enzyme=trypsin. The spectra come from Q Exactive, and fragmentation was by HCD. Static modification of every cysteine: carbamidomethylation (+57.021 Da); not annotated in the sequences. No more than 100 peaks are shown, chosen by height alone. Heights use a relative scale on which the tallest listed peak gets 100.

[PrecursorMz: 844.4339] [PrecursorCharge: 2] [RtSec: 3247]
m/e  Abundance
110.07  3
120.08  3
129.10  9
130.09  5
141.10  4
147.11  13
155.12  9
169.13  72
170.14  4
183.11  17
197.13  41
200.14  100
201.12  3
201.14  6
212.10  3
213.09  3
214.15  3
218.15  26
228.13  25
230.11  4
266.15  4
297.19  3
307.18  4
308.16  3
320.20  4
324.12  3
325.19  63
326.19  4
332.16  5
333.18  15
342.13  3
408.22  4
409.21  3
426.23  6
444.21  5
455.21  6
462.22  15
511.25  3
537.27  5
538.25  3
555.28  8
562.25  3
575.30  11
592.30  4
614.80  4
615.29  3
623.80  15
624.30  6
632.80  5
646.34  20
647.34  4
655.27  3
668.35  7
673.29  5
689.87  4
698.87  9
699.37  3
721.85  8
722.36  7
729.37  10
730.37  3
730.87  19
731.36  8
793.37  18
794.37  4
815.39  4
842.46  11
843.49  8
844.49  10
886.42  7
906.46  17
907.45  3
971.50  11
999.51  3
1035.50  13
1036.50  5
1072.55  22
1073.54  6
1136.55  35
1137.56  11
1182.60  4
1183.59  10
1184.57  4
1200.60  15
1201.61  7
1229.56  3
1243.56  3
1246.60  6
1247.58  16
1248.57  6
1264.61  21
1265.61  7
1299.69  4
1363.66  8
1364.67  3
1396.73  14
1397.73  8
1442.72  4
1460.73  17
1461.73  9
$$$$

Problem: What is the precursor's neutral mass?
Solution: It is 1686.853 Da, since (m/z − 1.00728) × 2 gives that value.

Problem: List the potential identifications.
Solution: NLPVQTELM[Oxidation]ALEDAK (prob. 0.99)

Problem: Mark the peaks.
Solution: 129.10 y1-H2O, 130.09 y1-NH3, 147.11 y1, 169.13 internal PV-CO, 170.14 internal PV-CO M+1, 197.13 internal PV, 200.14 a2, 201.12 y2-NH3, 201.14 a2 M+1, 212.10 internal QT-H2O, 218.15 y2, 228.13 b2, 230.11 internal QT, 297.19 a3, 307.18 b3-H2O, 308.16 b3-NH3, 325.19 b3, 326.19 b3 M+1, 332.16 internal LM[Oxidation]A, 333.18 y3, 426.23 internal PVQT, 444.21 y4-H2O, 462.22 y4, 555.28 internal PVQTE, 575.30 y5, 623.80 y11-H2O++, 624.30 y11-H2O++ M+1, 646.34 y6, 698.87 y13-CH4SO++, 699.37 y13-CH4SO++ M+1, 729.37 y7-CH4SO, 730.37 y7-CH4SO M+1, 730.87 y13++, 793.37 y7, 842.46 y8-CH4SO, 906.46 y8, 907.45 y8 M+1, 971.50 y9-CH4SO, 1035.50 y9, 1036.50 y9 M+1, 1072.55 y10-CH4SO, 1136.55 y10, 1137.56 y10 M+1, 1200.60 y11-CH4SO, 1201.61 y11-CH4SO M+1, 1246.60 y11-H2O, 1247.58 y11-NH3, 1248.57 y11-NH3 M+1, 1264.61 y11, 1265.61 y11 M+1, 1396.73 y13-CH4SO, 1397.73 y13-CH4SO M+1, 1442.72 y13-H2O, 1460.73 y13, 1461.73 y13 M+1

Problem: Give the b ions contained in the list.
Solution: b2 and b3.

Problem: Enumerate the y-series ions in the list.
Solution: y1, y2, y3, y4, y5, y6, y7, y8, y9, y10, y11 and y13.

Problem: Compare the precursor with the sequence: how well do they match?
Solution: From the calculated m/z, 844.4322, an error of +2.0 ppm follows.